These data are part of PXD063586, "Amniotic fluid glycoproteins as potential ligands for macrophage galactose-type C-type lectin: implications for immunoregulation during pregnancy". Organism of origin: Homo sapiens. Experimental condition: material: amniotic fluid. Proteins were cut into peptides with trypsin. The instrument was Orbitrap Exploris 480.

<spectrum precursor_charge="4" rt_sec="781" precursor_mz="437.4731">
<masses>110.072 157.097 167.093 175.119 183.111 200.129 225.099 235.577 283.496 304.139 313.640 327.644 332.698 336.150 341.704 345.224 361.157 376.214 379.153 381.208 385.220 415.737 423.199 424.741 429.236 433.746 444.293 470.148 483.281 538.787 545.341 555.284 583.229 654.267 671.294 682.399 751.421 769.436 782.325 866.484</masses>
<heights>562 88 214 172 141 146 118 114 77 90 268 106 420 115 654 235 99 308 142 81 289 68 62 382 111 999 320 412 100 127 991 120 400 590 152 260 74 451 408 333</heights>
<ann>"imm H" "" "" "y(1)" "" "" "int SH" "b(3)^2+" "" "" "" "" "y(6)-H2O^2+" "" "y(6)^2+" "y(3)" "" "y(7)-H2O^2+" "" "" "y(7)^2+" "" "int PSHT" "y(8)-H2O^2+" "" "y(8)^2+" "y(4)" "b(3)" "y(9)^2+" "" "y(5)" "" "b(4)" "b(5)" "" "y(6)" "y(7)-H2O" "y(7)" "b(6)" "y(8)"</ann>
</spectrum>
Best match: DC(+57.02)H(+57.02)LAQVPSHTVVAR, probability 40% / (+57.02)-DC(+57.02)HLAQVPSHTVVAR, probability 30% / D(+57.02)C(+57.02)HLAQVPSHTVVAR, probability 10%
Same sequence; the site is what is uncertain.
Measured neutral mass: 1745.863 Da